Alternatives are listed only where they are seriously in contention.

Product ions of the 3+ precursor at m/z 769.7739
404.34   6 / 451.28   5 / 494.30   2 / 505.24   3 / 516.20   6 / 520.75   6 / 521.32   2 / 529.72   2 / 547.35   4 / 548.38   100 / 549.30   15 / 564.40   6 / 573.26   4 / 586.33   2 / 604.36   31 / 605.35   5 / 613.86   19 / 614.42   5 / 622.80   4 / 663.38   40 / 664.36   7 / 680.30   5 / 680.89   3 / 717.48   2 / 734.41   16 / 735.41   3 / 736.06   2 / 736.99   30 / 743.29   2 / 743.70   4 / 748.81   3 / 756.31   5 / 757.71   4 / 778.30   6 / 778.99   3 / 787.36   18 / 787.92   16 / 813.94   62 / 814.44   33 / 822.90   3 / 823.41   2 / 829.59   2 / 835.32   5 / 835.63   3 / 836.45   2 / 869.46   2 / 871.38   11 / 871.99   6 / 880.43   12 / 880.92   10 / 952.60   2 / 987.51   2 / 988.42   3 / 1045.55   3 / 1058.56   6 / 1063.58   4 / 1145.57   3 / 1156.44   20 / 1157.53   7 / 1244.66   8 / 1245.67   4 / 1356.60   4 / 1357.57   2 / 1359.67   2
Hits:
1) (+304.21)-VTVPAGGTASVDLTADPK(+304.21): 99%
Modifications: a TMTpro tag on the N-terminus and a TMTpro tag on K18 | Theoretical neutral mass: 2306.2979 Da | Error: +0.9 ppm | Matched intensity: 70% | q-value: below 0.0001 | Organism: Streptomyces formicae | Precursor neutral mass: 2306.300 Da | Stretches of unproven order: P4-T8
Matched peaks:
b1 404.34
y1 451.28
b2 505.24
b9-H2O^2 520.75
y2 548.38
y2 isotope 549.30
b10^2 573.26
b3 604.36
b3 isotope 605.35
b11-H2O^2 613.86
b11^2 622.80
y3 663.38
y3 isotope 664.36
b12^2 680.30
y4 734.41
y4 isotope 735.41
b13^2 736.99
b14^2 787.36
b15-H2O^2 813.94
b15^2 822.90
b16-H2O^2 871.38
b16^2 880.43
b8 987.51
y7-H2O 1045.55
b9 1058.56
y7 1063.58
b11 1244.66
b11 isotope 1245.67
b12 1359.67

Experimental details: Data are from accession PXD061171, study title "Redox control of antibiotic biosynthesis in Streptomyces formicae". Species: Streptomyces formicae. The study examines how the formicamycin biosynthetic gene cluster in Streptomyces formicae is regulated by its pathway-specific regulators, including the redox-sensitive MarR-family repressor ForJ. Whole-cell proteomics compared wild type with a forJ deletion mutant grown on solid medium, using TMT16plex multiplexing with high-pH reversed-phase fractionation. Sample conditions: material: whole-cell biomass; medium: SFM agar; time: 5 days growth. The proteins had been digested by trypsin. Spectra were acquired by CID fragmentation; the instrument was Orbitrap Eclipse. Fragment m/z values are accurate only to about 0.5.